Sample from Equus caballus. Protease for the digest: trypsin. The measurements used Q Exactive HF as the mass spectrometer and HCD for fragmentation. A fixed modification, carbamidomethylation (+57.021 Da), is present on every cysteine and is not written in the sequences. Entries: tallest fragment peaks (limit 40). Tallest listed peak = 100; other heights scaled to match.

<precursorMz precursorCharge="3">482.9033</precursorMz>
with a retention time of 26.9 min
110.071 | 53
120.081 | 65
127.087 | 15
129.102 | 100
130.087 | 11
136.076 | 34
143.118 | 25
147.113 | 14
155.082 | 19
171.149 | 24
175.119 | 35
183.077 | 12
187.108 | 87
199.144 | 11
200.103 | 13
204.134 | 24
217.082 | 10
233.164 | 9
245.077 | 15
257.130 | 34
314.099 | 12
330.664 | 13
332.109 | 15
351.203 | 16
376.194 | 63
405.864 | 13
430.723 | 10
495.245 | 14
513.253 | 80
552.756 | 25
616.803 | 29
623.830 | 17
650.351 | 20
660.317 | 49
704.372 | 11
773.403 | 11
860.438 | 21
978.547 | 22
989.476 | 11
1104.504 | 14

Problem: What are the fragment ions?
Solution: 175.119 = y(1) +R, 376.194 = y(3) +SN, 513.253 = y(4) +H, 257.130 = y(4)++, 660.317 = y(5) +F, 330.664 = y(5)++, 773.403 = y(6) +L, 860.438 = y(7) +S, 430.723 = y(7)++, 989.476 = y(8) +E, 495.245 = y(8)++, 1104.504 = y(9) +D, 552.756 = y(9)++, 616.803 = y(10)++ +K, 187.108 = a(2), 217.082 = internal-ES, 245.077 = internal-DE, 314.099 = internal-DES-H2O, 332.109 = internal-DES, 110.071 = imm(H), 120.081 = imm(F)

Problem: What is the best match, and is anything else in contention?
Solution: DVKDESLFHSNR (0.99)